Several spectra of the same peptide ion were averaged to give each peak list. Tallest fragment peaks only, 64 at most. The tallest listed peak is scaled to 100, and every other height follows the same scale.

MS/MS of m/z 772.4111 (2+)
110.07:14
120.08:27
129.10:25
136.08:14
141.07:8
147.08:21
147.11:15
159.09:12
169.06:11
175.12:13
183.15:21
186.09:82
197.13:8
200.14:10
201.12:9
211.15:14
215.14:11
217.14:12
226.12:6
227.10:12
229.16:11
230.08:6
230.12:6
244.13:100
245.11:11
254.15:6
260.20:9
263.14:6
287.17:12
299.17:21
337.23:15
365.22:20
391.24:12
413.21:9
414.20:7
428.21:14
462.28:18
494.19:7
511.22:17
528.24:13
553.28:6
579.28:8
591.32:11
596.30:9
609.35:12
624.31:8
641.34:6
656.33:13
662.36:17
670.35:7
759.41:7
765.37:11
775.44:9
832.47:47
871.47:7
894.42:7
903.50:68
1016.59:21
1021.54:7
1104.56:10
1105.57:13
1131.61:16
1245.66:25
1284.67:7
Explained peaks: y1 147.11, y2 260.20, y3 391.24, y4 462.28, y5 591.32, y6 662.36, y7 775.44, y8 832.47, y9 903.50, y10 1016.59, y11 1131.61, y12 1245.66, b2 186.09, b3 299.17, b5 528.24, b6 641.34, y1-H2O 129.10, b2-NH3 169.06, b5-NH3 511.22, b6-NH3 624.31, int. ND 230.08, int. NDIA 414.20
Proposed sequence: ANLNDIAGLAEAMLK [99%]
Mods: none
Molecular formula: C66H114N18O22S
Calculated monoisotopic mass: 1542.8076 Da
Bonds covered: 13 of 14
From protein: Asparagine--tRNA ligase (asnS, P0A8M0)
Species: Escherichia coli
Order not fixed by the main ion series: A1-N2

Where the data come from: Species sampled: Escherichia coli. Fragmentation type: HCD.